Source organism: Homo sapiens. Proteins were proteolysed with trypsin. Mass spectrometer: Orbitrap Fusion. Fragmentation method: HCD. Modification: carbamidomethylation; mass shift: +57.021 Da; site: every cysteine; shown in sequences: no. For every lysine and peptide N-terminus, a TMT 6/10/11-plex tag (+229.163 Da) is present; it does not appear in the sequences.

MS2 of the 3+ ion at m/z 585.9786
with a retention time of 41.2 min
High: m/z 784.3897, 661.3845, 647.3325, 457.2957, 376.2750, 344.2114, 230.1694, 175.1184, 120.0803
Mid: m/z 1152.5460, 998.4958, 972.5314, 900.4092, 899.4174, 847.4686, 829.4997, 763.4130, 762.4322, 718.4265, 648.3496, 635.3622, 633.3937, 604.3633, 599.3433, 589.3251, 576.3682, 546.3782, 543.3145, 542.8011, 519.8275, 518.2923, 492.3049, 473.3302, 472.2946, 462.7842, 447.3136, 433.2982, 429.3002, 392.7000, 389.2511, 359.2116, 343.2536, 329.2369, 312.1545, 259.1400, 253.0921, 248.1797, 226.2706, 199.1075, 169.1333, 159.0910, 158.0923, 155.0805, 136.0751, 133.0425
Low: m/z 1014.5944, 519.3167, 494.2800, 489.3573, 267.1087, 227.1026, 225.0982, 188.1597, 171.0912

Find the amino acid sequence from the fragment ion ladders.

Precursor (3+) at m/z 585.9786: neutral mass 1754.914 Da.

The y-ion series, read from the C-terminus, with a start of 19.018 (water plus a proton):
y1 175.1184: +156.1006 = R
y3 389.2511: +214.1327 = a gap (could be L/I + T, in either order)
y4 518.2923: +129.0412 = E
y5 647.3325: +129.0402 = E
y6 784.3897: +137.0572 = H
y7 899.4174: +115.0277 = D
Gap between the last y ion and the whole peptide (MH+): 856.50 = a gap, left open

b ions read from the N-terminal end; the starting point is a proton (1.007):
b1 344.2114: +343.2041 = N with the terminal +229.16
b2 457.2957: +113.0843 = L/I
b3 604.3633: +147.0676 = F
b4 661.3845: +57.0212 = G
b 972.5314: +311.1469 = a gap, left open

Joining the ladders at b 661.3845 and y 899.4174: 196.13 = a gap (could be P + V, in either order)

Reading, N- to C-terminus: NLFG[196.13 Da]DHEE[214.1327 Da]R (unresolved stretches are given as masses). Mass does not tell L from I, so L stands for either.

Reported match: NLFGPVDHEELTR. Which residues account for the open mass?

196.13 = PV (calculated 196.121)
214.1327 = LT (calculated 214.132)
Peptide mass: 1754.915 Da (calculated).

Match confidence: very high
Annotation: 175.1184 (y1) | 389.2511 (y3) | 518.2923 (y4) | 647.3325 (y5) | 784.3897 (y6) | 392.7000 (y6^2) | 899.4174 (y7) | 344.2114 (b1) | 457.2957 (b2) | 604.3633 (b3) | 661.3845 (b4) | 972.5314 (b7) | 158.0923 (y1-NH3) | 259.1400 (y2-NH3) | 429.3002 (a2) | 576.3682 (a3) | 633.3937 (a4) | 155.0805 (int(GP)) | 225.0982 (int(DH-CO)) | 253.0921 (int(DH)) | 267.1087 (int(HE)) | 312.1545 (int(PVD)) | 120.0803 (immonium F) | 230.1694 (cleaved tag)